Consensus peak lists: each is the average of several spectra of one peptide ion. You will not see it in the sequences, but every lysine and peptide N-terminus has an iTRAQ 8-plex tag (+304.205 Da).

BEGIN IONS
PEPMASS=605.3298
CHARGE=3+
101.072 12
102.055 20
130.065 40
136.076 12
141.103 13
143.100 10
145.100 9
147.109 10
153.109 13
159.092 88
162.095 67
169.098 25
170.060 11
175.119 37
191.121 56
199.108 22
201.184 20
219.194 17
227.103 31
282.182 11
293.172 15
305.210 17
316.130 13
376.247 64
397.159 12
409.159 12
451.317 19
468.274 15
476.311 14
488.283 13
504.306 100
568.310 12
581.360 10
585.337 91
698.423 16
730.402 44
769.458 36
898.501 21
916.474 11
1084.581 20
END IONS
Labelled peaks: y1 (175.119) | y4 (488.283) | y5 (585.337) | y5++ (293.172) | y6 (698.423) | y7 (769.458) | y8 (898.501) | y9 (1084.581) | b1 (376.247) | b2 (504.306) | b4 (730.402) | y5-NH3 (568.310) | a2 (476.311) | internal PA-CO (141.103) | internal PA (169.098) | internal PE-CO (199.108) | internal PE (227.103) | internal ALP (282.182) | internal EW (316.130) | imm(Q) (101.072) | imm(E) (102.055) | imm(W) (159.092) | whole tag (305.210)
Candidate peptides:
1. AQPEWEALPAIER, probability 0.99
PTMs: only the fixed ones
Chemical formula: C75[13C]7H128N21[15N]O24
Source protein: Lactaldehyde dehydrogenase (aldA, P25553)
Location: 56-68
Residues the ladder does not order: P3-E4, A10-E12

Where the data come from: The sample was taken from Escherichia coli. Ions fragmented via HCD.